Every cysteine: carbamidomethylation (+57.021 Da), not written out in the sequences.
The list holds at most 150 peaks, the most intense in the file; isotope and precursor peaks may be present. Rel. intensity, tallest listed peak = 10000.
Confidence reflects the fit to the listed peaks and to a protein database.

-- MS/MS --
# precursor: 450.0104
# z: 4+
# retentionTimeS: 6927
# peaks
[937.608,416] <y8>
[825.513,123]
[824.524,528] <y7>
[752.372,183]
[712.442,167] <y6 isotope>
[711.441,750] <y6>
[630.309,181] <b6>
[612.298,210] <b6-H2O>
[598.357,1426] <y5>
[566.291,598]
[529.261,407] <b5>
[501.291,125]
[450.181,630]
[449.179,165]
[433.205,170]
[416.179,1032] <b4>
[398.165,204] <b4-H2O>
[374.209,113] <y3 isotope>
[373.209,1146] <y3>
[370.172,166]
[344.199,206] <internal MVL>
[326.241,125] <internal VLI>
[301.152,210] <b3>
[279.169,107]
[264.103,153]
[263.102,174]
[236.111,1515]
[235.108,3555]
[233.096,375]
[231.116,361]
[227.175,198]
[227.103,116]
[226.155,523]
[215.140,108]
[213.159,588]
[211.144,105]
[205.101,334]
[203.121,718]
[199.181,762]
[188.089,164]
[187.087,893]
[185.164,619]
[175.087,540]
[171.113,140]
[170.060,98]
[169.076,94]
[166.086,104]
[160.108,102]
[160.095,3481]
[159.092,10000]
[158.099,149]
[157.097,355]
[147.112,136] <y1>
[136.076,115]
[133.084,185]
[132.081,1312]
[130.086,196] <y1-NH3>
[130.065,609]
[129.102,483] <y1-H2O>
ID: KGDDITMVLILPKPEK, firm, 99%
PTMs: none | Elemental formula: C81H141N19O24S | Monoisotopic mass: 1796.0118 Da | Error: +0.4 ppm | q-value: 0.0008 | Precursor neutral mass: 1796.012 Da | Termini: one end was not made by the enzyme

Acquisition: Proteolysis: trypsin. The experiment used Q Exactive Plus as its mass spectrometer.